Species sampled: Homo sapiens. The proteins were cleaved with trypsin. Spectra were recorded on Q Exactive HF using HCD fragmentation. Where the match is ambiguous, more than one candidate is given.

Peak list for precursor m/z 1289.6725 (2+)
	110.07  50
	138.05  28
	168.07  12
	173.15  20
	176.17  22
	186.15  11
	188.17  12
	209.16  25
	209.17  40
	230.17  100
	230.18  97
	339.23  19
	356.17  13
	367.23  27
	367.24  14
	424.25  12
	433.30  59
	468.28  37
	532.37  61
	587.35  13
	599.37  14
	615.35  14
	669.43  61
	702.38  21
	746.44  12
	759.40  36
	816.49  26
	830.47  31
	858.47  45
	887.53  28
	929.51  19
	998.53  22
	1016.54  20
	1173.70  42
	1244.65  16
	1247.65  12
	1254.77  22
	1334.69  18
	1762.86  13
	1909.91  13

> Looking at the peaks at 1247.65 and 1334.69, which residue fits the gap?
The gap comes to 87.04. The residue that fits is serine (S), residue mass 87.03.

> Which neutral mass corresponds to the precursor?
The neutral mass is 2577.330 Da, from (m/z − 1.00728) × 2.

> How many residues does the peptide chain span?
Residue count: 21.

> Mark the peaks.
y2 (433.30), y3 (532.37), y4 (669.43), y5 (816.49), y6 (887.53), y10 (1247.65), y11 (1334.69), b1 (367.23), b2 (468.28), b3 (615.35), b4 (702.38), b5 (759.40), b6 (858.47), b7 (929.51), b8 (1016.54), b10 (1244.65), b16 (1762.86), b17 (1909.91), b8-18 (998.53), a1 (339.23), a3 (587.35), a6 (830.47), internal AFH (356.17), immonium H (110.07), intact tag (230.17)

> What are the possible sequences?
{"[+229.1629]-HTFSGVASVESSSGEAFHVGK[+229.1629]": "99%"}

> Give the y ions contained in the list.
y2, y3, y4, y5, y6, y10 and y11.

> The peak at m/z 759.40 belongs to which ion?
The annotation at m/z 759.40 is b5, which stands for the first 5 residues (HTFSG), charge 1+.

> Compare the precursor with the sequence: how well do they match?
Calculation gives m/z 1289.6687, hence an error of +2.9 ppm.